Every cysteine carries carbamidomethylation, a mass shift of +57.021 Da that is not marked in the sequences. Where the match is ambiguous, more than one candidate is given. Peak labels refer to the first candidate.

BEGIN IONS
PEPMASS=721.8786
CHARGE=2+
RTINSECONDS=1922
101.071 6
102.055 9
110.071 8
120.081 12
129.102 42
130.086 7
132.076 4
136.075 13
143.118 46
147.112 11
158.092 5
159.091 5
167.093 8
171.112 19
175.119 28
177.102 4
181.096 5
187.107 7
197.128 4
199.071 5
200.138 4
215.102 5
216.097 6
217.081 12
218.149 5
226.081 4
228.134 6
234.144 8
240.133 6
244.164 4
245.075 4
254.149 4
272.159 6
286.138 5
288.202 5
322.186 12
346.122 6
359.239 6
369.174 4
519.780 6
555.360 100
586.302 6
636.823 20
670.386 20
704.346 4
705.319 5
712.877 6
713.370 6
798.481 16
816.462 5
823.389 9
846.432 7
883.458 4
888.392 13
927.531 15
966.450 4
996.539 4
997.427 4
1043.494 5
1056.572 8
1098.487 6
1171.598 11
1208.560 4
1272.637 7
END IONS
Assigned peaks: y1 at 175.119 | y2 at 288.202 | y3 at 359.239 | y5 at 555.360 | y6 at 670.386 | y7 at 798.481 | y8 at 927.531 | y9 at 1056.572 | y10 at 1171.598 | y10++ at 586.302 | y11 at 1272.637 | y11++ at 636.823 | b2 at 171.112 | b3 at 272.159 | b8 at 888.392 | y1-NH3 at 158.092 | y9-H2O++ at 519.780 | b3-H2O at 254.149 | b4-H2O at 369.174 | a2 at 143.118 | a3 at 244.164 | parent-H2O++ at 712.877 | parent-NH3++ at 713.370 | internal-PV at 197.128 | internal-TD-H2O at 199.071 | internal-TD at 217.081 | internal-DE at 245.075 | internal-TDE at 346.122 | imm(E) at 102.055
Peptide call: GLTDEEKDPVALR (firm)
Modifications: none
Formula: C61H103N17O23
Monoisotopic mass: 1441.7413 Da
Mass error: +1.0 ppm
Intensity explained: 61%
Protein match: Urea transporter (PHATRDRAFT_20424, B7FZW5)
Protein's organism: Phaeodactylum tricornutum
Precursor neutral mass: 1441.743 Da
Residues the ladder does not order: G1-L2, P9-V10

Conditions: organism=Phaeodactylum tricornutum. Sample details: material: cells. Digestion enzyme: trypsin. Instrument for these spectra: Q Exactive Plus.